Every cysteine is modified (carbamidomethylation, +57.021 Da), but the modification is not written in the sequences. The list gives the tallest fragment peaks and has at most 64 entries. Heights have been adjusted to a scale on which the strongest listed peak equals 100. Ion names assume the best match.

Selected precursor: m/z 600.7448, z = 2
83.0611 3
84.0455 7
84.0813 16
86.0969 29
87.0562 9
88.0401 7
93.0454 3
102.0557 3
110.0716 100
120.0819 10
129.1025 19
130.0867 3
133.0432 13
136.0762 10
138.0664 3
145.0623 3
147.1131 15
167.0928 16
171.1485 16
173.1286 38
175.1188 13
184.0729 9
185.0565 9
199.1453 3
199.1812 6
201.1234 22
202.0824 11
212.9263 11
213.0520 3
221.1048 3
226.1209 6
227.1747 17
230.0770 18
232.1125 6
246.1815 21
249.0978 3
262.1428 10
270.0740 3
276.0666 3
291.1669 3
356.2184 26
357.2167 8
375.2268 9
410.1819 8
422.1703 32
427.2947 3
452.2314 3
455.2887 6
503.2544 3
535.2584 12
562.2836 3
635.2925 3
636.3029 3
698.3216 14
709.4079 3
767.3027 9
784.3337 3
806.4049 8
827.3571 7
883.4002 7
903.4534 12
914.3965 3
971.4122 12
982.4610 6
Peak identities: 147.1131 is y1 +K, 262.1428 is y2 +D, 422.1703 is y3 +C, 535.2584 is y4 +I, 698.3216 is y5 +Y, 827.3571 is y6 +E, 914.3965 is y7 +S, 971.4122 is y8 +G, 230.0770 is b2 +ND, 129.1025 is y1-18, 130.0867 is y1-17, 213.0520 is b2-17, 270.0740 is b3-17, 87.0562 is a1, 202.0824 is a2, 84.0455 is E-18 immonium, 84.0813 is K-17 immonium, 86.0969 is L/I immonium, 88.0401 is D immonium, 102.0557 is E immonium, 133.0432 is C(cam) immonium, 136.0762 is Y immonium
Likeliest peptide: NDGSEYICDK
Match probability: 99%
Modifications: only the fixed ones
Elemental formula: C48H73N13O21S
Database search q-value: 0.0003
Protein: Uncharacterized protein (DPMN_031324, A0A9D4RH80)
Species: Dreissena polymorpha
Precursor neutral mass: 1199.475 Da
Residues the ladder does not order: N1-D2

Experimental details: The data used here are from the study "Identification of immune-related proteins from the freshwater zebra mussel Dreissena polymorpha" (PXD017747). Species of origin: Dreissena polymorpha. For digestion, trypsin was used. The instrument in this experiment was Q Exactive HF.